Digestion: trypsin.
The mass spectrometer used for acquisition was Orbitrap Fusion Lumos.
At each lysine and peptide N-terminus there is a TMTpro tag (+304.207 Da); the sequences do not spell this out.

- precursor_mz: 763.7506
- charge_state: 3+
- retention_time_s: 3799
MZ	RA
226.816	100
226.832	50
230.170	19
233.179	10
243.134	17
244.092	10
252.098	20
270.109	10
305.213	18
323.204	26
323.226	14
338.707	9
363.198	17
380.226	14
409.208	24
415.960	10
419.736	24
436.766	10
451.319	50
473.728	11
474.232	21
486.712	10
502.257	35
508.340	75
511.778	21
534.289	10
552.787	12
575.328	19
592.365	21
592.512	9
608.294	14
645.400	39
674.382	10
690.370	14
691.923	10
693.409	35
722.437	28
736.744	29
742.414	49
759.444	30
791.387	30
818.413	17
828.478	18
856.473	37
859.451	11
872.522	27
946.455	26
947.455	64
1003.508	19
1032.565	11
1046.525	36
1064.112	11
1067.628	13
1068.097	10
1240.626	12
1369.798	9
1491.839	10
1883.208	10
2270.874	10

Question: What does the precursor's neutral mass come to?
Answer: 2288.230 Da; that is (m/z − 1.00728) times 3.

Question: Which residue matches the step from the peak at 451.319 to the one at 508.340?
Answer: The step is 57.021; glycine (G) has residue mass 57.021 and matches it.

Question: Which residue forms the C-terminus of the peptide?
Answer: Residue: lysine (K).

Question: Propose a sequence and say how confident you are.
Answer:
- TSVTYM(+15.99)TEAILNHGK | 0.99

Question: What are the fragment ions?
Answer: {"508.340": "y2", "451.319": "y1", "742.414": "y4-NH3", "645.400": "y3", "856.473": "b5", "693.409": "b4", "759.444": "y4", "872.522": "y5", "323.204": "y3++", "592.365": "b3", "1003.508": "b6", "305.213": "tag ion", "828.478": "a5", "380.226": "y4++", "436.766": "y5++"}

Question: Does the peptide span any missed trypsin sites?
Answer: No site was missed.

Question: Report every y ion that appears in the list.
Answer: y1, y2, y3, y4 and y5.